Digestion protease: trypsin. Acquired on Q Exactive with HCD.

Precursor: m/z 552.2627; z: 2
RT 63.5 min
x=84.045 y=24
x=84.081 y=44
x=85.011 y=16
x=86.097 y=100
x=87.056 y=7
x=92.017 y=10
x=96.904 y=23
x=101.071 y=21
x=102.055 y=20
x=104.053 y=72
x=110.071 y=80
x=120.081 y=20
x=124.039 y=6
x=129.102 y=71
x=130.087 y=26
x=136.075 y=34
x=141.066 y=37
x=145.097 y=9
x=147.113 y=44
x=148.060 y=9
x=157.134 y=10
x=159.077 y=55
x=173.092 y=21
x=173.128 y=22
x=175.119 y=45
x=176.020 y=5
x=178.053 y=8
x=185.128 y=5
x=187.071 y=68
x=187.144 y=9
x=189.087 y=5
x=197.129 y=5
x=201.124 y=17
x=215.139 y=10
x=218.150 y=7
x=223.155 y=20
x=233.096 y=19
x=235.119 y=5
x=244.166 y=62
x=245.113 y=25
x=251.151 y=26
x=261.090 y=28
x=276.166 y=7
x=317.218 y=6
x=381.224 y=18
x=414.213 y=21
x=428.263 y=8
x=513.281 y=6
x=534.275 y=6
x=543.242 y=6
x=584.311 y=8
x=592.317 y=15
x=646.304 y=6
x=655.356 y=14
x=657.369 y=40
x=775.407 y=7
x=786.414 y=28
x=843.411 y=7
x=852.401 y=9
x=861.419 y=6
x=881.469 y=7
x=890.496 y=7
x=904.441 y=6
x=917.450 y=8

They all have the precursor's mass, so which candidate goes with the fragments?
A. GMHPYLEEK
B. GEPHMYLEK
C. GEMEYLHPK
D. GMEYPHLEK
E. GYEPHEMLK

It is C, GEMEYLHPK.

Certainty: 99%
Peak assignments: immonium E-H2O (84.05), immonium K-NH3 (84.08), immonium L/I (86.10), immonium E (102.06), immonium M (104.05), immonium H (110.07), y1-H2O (129.10), y1-NH3 (130.09), immonium Y (136.08), y1 (147.11), a2 (159.08), b2 (187.07), int. LH-CO (223.16), int. EM-CO (233.10), int. HP (235.12), y2 (244.17), int. LH (251.15), int. EM (261.09), y3 (381.22), int. YLH (414.21), y5 (657.37), y6 (786.41), y7 (917.45)